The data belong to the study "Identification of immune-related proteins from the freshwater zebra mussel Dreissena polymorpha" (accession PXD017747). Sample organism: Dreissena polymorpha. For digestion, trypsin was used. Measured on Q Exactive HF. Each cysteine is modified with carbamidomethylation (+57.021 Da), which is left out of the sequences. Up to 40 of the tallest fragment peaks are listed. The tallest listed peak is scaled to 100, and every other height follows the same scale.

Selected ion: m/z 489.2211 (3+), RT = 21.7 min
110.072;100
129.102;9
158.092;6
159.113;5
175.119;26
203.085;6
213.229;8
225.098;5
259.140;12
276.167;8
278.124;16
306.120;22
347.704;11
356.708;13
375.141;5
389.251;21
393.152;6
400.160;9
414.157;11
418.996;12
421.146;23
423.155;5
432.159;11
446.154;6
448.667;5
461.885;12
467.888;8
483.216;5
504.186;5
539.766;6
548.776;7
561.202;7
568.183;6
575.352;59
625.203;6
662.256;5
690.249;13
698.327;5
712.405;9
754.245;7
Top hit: (pyro)-QGHDM(ox)GEHSVITR
Conf.: 99%
PTMs: cyclisation to pyroglutamate on the N-terminus and oxidation on M5; Monoisotopic mass: 1464.6416 Da; Intensity explained: 77%; Bonds covered: 9 of 12; Protein: Reelin (DPMN_131701, A0A9D4FR46); Stretches of unproven order: Q1-H3, S9-V10
Assignments:
m/z 110.07: imm H
m/z 575.35: y5+
m/z 175.12: y1+
m/z 421.15: b4+
m/z 306.12: b3+
m/z 389.25: y3+
m/z 278.12: a3+
m/z 356.71: y6++
m/z 690.25: b7-CH4SO+
m/z 259.14: y2-NH3+
m/z 347.70: y6-H2O++
m/z 712.41: y6+
m/z 467.89: precursor-CH4SO+++
m/z 276.17: y2+
m/z 561.20: b6-CH4SO+
m/z 754.25: b7+
m/z 393.15: a4+
m/z 446.15: b8++
m/z 625.20: b6+
m/z 568.18: b5+
m/z 158.09: y1-NH3+
m/z 504.19: b5-CH4SO+
m/z 225.10: int HS
m/z 483.22: precursor-H2O+++